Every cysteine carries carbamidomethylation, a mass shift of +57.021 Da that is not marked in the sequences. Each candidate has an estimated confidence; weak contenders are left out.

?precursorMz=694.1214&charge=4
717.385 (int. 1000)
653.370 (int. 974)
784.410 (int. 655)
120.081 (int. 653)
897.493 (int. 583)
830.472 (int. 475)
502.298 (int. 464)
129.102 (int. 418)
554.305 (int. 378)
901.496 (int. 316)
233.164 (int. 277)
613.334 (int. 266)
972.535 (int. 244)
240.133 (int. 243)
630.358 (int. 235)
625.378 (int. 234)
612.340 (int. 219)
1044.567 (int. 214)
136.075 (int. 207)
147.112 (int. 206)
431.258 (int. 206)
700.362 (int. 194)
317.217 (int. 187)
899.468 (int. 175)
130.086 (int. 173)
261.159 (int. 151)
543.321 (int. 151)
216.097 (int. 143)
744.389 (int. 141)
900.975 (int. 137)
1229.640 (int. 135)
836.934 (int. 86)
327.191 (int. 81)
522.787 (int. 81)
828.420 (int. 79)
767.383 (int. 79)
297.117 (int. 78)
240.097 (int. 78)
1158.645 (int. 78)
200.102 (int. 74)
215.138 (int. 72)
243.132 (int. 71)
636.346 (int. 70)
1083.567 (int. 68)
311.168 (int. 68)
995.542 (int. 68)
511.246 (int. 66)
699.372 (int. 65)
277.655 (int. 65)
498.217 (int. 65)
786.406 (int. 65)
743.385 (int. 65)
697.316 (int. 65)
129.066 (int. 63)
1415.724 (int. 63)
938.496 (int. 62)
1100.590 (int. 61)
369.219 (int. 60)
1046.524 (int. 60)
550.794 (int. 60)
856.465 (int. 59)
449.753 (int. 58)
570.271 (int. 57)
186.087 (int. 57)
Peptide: [Acetyl]-KAQANVMLFLEEKEQAALSQANGIK
Reliability: 0.80
Close rivals: KAQANVMLFLEEK[Acetyl]EQAALSQANGIK (0.10)
The fragments leave the site open.
Annotated peaks (top candidate): 120.081 (immonium F), 129.102 (y1-H2O+), 130.086 (y1-NH3+), 147.112 (y1+), 186.087 (int AN), 200.102 (int AQ), 215.138 (int LE-CO), 216.097 (int SQ), 233.164 (int LF-CO), 243.132 (int LE), 261.159 (int LF), 317.217 (y3+), 431.258 (y4+), 449.753 (b8++), 502.298 (y5+), 613.334 (y6-NH3+), 630.358 (y6+), 636.346 (b6-H2O+), 699.372 (y7-H2O+), 700.362 (y7-NH3+), 717.385 (y7+), 767.383 (b7-H2O+), 828.420 (b14-H2O++), 830.472 (y8+), 901.496 (y9+), 938.496 (y17++), 972.535 (y10+), 1083.567 (y11-NH3+), 1100.590 (y11+), 1158.645 (b10+), 1229.640 (y12+)

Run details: The sample originates from Homo sapiens. The peptides come from proteins digested with trypsin. The data were collected using HCD fragmentation.